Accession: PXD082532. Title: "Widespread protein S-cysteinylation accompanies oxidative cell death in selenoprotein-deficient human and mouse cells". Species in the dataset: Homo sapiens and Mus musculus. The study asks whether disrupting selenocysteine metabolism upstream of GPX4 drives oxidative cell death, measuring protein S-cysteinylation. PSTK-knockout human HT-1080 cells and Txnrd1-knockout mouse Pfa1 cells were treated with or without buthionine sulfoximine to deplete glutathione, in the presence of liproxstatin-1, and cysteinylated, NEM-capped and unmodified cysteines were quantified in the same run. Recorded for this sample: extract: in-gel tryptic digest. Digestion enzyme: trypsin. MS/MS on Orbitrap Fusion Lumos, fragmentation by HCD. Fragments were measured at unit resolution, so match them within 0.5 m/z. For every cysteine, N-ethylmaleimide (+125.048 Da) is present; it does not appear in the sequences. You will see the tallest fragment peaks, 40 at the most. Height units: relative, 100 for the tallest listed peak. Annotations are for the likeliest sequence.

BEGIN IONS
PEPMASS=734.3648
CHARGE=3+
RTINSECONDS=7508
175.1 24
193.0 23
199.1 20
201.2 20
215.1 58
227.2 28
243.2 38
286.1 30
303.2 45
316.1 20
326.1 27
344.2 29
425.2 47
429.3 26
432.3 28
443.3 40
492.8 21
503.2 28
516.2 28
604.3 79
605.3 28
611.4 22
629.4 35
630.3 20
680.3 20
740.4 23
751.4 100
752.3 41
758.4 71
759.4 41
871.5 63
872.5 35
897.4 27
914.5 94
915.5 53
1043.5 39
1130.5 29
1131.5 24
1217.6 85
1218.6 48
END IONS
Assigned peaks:
y1 175.1
a2 215.1
b2 243.2
y2-NH3 286.1
y2 303.2
b3-H2O 326.1
b3 344.2
b4-H2O 425.2
y3 432.3
b4 443.3
b8²⁺ 492.8
y4 503.2
y5 604.3
y5 iso1 605.3
b5-H2O 611.4
b5 629.4
b6-H2O 740.4
y6 751.4
y6 iso1 752.3
b6 758.4
b6 iso1 759.4
b7 871.5
b7 iso1 872.5
y7-NH3 897.4
y7 914.5
y7 iso1 915.5
y8 1043.5
y9 1130.5
y9 iso1 1131.5
y10 1217.6
y10 iso1 1218.6
Plausible peptides:
1. (ac)-TVTVWELISSEYFTAEQR, probability 0.85
2. another sequence or form, probability 0.15
Precursor error: +1.7 ppm
Explained intensity: 87%
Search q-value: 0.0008
Taxon: Homo sapiens
Precursor neutral mass: 2200.073 Da
Residues the ladder does not order: T1-V2